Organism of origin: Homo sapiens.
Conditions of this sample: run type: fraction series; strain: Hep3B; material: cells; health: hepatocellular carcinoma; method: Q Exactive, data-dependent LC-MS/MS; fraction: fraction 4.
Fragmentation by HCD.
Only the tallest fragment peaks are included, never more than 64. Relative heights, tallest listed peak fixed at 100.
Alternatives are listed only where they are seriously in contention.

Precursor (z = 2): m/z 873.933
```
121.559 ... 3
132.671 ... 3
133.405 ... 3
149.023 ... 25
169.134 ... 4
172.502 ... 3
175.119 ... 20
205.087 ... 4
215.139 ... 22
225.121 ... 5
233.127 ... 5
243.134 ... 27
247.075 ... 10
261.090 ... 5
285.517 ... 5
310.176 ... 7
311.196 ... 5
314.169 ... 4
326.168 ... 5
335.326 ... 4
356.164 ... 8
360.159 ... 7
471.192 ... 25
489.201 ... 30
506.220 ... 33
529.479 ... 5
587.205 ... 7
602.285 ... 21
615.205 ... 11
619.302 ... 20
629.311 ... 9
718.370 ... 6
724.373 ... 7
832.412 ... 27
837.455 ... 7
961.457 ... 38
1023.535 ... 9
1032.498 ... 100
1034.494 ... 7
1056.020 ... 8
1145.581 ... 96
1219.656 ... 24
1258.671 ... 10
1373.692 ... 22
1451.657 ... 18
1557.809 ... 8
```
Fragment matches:
* 175.119 = y1 +R
* 506.220 = y4 +SED
* 619.302 = y5 +L
* 718.370 = y6 +V
* 832.412 = y7 +N
* 961.457 = y8 +E
* 1032.498 = y9 +A
* 1145.581 = y10 +I
* 1258.671 = y11 +I
* 1373.692 = y12 +D
* 243.134 = b2 +EL
* 489.201 = b4 +MD
* 602.285 = b5 +I
* 225.121 = b2-H2O
* 356.164 = b3-H2O
* 471.192 = b4-H2O
* 215.139 = a2
* 247.075 = internal-MD
* 314.169 = internal-IAE
* 360.159 = internal-LMD
Putative IDs:
1. ELMDIIAENVLSEDR | 99%
Modifications: none
Molecular formula: C73H123N19O28S
Matched intensity: 72%
Bonds covered: 11 of 14
Protein: Vacuolar protein sorting-associated protein 33A (VPS33A, Q96AX1)
Taxon: Homo sapiens
Order not shown by the fragments: E1-L2, S12-D14